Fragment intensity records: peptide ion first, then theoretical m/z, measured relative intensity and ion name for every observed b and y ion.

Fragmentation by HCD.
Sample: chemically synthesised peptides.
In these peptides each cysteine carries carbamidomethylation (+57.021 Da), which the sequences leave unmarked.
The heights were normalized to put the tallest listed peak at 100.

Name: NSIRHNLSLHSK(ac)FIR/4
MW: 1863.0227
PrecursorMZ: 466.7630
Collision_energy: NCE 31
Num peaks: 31
175.1190 22 y(1)
202.0822 7 b(2)
288.2030 8 y(2)
303.1921 3 y(4)^2
304.6668 12 b(5)^2
315.1663 3 b(3)
346.7081 11 y(5)^2
361.6883 9 b(6)^2
391.5476 2 b(10)^3
415.2376 62 y(6)^2
418.2303 6 b(7)^2
435.2714 40 y(3)
461.7463 6 b(8)^2
465.2615 8 y(11)^3
471.2674 5 b(4)
471.7796 13 y(7)^2
515.2957 48 y(8)^2
517.2952 26 y(12)^3
518.2883 3 b(9)^2
554.9899 53 y(13)^3
571.8376 22 y(9)^2
584.0005 79 y(14)^3
605.3770 26 y(4)
608.3263 12 b(5)
628.8591 14 y(10)^2
692.4090 100 y(5)
697.3886 8 y(11)^2
829.4679 30 y(6)
942.5519 9 y(7)
1029.5840 9 y(8)
1035.5695 5 b(9)

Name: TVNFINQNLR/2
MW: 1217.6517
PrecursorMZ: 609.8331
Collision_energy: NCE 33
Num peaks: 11
175.1190 13 y(1)
201.1234 36 b(2)
288.2030 4 y(2)
315.1663 27 b(3)
402.2459 6 y(3)
462.2347 6 b(4)
530.3045 12 y(4)
644.3475 72 y(5)
757.4315 68 y(6)
904.4999 37 y(7)
1018.5428 100 y(8)

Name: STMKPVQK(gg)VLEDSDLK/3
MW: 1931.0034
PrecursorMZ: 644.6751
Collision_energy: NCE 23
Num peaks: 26
147.1128 14 y(1)
189.0870 28 b(2)
260.1969 56 y(2)
375.2238 2 y(3)
386.7047 3 b(7)^2
410.2083 4 y(7)^2
448.2224 8 b(4)
462.2558 11 y(4)
507.7737 16 b(8)^2
557.3079 29 b(9)^2
577.2828 18 y(5)
580.8115 9 y(9)^2
613.8499 12 b(10)^2
644.3436 16 b(6)
678.3712 5 b(11)^2
706.3254 53 y(6)
742.9014 13 y(12)^2
772.4022 22 b(7)
806.9489 5 y(13)^2
819.4094 100 y(7)
836.9142 8 b(14)^2
872.4691 7 y(14)^2
918.4778 30 y(8)
1014.5401 4 b(8)
1113.6085 4 b(9)
1160.6157 6 y(9)

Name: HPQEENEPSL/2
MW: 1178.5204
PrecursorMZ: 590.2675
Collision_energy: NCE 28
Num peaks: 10
132.1019 11 y(1)
219.1339 9 y(2)
235.1190 10 b(2)
316.1867 73 y(3)
432.6778 9 b(7)^2
492.2201 4 b(4)
621.2627 7 b(5)
735.3057 18 b(6)
864.3483 100 b(7)
1048.4330 7 b(9)

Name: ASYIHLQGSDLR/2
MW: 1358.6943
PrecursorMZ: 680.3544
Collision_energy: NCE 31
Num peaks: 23
159.0764 2 b(2)
175.1190 11 y(1)
288.2030 100 y(2)
322.1397 18 b(3)
403.2299 2 y(3)
435.2238 6 b(4)
463.2462 50 y(8)^2
490.2620 3 y(4)
519.7881 14 y(9)^2
547.2834 23 y(5)
572.2827 29 b(5)
601.3198 10 y(10)^2
644.8359 7 y(11)^2
675.3420 46 y(6)
685.3668 21 b(6)
788.4261 59 y(7)
813.4254 7 b(7)
870.4468 1 b(8)
925.4850 67 y(8)
1038.5691 9 y(9)
1072.5059 21 b(10)
1185.5898 1 b(11)
1201.6324 2 y(10)

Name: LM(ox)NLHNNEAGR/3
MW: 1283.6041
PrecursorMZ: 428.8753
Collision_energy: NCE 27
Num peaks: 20
175.1190 7 y(1)
232.1404 13 y(2)
261.1267 16 b(2)
303.1775 36 y(3)
313.1600 6 b(5)^2
370.1814 6 b(6)^2
375.1697 13 b(3)
399.1861 68 y(7)^2
427.2029 4 b(7)^2
432.2201 18 y(4)
455.7281 19 y(8)^2
488.2537 3 b(4)
491.7242 1 b(8)^2
512.7496 62 y(9)^2
546.2631 35 y(5)
586.2673 100 y(10)^2
625.3126 2 b(5)
660.3060 54 y(6)
797.3649 31 y(7)
910.4490 5 y(8)